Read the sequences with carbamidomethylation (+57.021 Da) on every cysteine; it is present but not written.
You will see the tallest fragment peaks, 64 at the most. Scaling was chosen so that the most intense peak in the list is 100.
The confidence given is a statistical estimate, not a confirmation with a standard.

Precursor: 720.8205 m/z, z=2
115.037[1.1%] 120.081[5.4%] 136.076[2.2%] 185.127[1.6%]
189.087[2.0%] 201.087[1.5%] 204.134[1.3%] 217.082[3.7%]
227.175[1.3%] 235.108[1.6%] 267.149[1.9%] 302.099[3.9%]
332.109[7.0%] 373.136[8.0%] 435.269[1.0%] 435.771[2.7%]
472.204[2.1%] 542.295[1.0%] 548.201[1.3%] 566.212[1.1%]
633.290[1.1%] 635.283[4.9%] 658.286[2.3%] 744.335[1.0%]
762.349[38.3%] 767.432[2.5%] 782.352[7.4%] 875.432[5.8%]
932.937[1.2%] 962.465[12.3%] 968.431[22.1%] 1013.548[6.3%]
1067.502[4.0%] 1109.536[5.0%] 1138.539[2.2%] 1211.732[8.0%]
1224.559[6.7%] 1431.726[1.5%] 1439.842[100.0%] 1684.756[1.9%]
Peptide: SEDFSLPAYMDR[Label:13C(6)15N(4)]
Confidence: 0.99
Bonds covered: 6 of 11 | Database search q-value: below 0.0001 | From protein: Cytochrome c oxidase subunit 4 isoform 1, mitochondrial (COX4I1, P13073) | Protein positions: 30-41 | Protein's organism: Homo sapiens | Observed mass: 1439.626 Da
Fragment assignments: 120.081 is imm F | 136.076 is imm Y | 185.127 is y1 | 189.087 is a2 | 217.082 is b2 | 332.109 is b3 | 548.201 is b5-H2O | 566.212 is b5 | 744.335 is y6-H2O | 762.349 is y6 | 875.432 is y7 | 962.465 is y8 | 1109.536 is y9 | 1224.559 is y10

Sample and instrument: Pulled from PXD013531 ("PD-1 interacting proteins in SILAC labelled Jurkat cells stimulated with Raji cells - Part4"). The biological material was derived from Homo sapiens. Recorded for this sample: strain: Jurkat T cells with heavy-labelled Raji B cells; material: PD-1-OST affinity-purified complexes from cell lysate; extract: Strep-Tactin affinity purification. Proteins were subjected to digestion with trypsin. Source instrument: Orbitrap Fusion Lumos. The software merged each recognised isotope cluster into one peak at charge 1.